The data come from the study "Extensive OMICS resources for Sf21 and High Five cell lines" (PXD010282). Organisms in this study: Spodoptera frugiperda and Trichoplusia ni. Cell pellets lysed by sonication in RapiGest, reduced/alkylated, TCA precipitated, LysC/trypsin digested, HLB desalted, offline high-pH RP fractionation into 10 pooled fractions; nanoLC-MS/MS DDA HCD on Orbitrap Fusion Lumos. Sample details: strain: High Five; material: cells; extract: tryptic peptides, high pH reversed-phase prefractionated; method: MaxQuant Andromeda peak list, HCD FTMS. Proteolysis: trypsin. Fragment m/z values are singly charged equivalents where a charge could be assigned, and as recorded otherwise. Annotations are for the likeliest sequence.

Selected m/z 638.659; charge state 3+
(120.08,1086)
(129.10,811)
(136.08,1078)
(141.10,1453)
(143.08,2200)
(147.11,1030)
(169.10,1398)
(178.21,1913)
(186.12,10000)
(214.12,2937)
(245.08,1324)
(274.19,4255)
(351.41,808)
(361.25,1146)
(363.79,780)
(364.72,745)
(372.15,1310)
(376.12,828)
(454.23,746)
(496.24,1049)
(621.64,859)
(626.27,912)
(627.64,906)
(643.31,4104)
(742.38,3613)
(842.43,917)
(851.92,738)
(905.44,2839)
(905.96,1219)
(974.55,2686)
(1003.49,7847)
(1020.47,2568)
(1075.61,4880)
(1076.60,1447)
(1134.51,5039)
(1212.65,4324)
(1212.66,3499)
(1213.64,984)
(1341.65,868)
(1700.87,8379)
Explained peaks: {"147.11": "y1 +K", "361.25": "y3 +TL", "974.55": "y9", "1075.61": "y10 +T", "1212.66": "y11 +H", "1700.87": "y15", "214.12": "b2 +NV", "129.10": "y1-H2O", "842.43": "y15-NH3²⁺", "186.12": "a2", "376.12": "internal DEM"}
Possible sequences:
1. NVDEMLHTGSNILETLK (weak, 45%)
2. NVDEMIHTGSNILETLK (weak, 45%)
Mass alone cannot separate the I and L versions.
Neutral mass: 1912.955 Da